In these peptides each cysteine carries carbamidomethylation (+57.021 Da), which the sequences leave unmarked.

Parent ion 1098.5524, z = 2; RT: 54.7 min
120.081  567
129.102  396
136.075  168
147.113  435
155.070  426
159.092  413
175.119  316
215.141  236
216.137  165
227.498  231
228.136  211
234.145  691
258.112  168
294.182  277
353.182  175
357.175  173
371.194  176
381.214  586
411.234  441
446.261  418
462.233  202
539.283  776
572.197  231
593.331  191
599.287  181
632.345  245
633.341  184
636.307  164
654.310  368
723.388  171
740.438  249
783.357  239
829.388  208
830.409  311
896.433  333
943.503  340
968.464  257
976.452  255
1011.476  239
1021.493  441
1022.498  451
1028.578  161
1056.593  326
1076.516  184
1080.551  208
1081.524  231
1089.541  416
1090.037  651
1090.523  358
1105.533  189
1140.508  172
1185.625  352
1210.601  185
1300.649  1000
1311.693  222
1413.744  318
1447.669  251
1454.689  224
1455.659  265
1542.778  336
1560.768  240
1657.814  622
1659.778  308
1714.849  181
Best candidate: [+26.0157]-RLDFTGNLIEDIEDGTFSK (45%) or none of these (55%)
Peak labels:
120.081  567 = F immonium
129.102  396 = y1-18
136.075  168 = ?
147.113  435 = y1
155.070  426 = ?
159.092  413 = ?
175.119  316 = ?
215.141  236 = ?
216.137  165 = y2-18
227.498  231 = ?
228.136  211 = int. NL
234.145  691 = y2
258.112  168 = ?
294.182  277 = ?
353.182  175 = ?
357.175  173 = ?
371.194  176 = ?
381.214  586 = y3
411.234  441 = b3
446.261  418 = ?
462.233  202 = ?
539.283  776 = y5
572.197  231 = ?
593.331  191 = ?
599.287  181 = ?
632.345  245 = ?
633.341  184 = ?
636.307  164 = y6-18
654.310  368 = y6
723.388  171 = ?
740.438  249 = ?
783.357  239 = y7
829.388  208 = ?
830.409  311 = b7
896.433  333 = y8
943.503  340 = b8
968.464  257 = ?
976.452  255 = ?
1011.476  239 = y9
1021.493  441 = ?
1022.498  451 = ?
1028.578  161 = ?
1056.593  326 = b9
1076.516  184 = ?
1080.551  208 = ?
1081.524  231 = ?
1089.541  416 = precursor-18^2
1090.037  651 = precursor-17^2
1090.523  358 = ?
1105.533  189 = ?
1140.508  172 = y10
1185.625  352 = b10
1210.601  185 = ?
1300.649  1000 = b11
1311.693  222 = ?
1413.744  318 = b12
1447.669  251 = ?
1454.689  224 = ?
1455.659  265 = ?
1542.778  336 = b13
1560.768  240 = ?
1657.814  622 = b14
1659.778  308 = ?
1714.849  181 = b15

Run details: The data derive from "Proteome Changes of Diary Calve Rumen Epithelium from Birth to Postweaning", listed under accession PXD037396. The sample material stems from Bos taurus. Sample details: strain: Holstein; material: rumen epithelium. Enzyme: trypsin. Spectra were acquired by HCD fragmentation; the instrument was Q Exactive HF.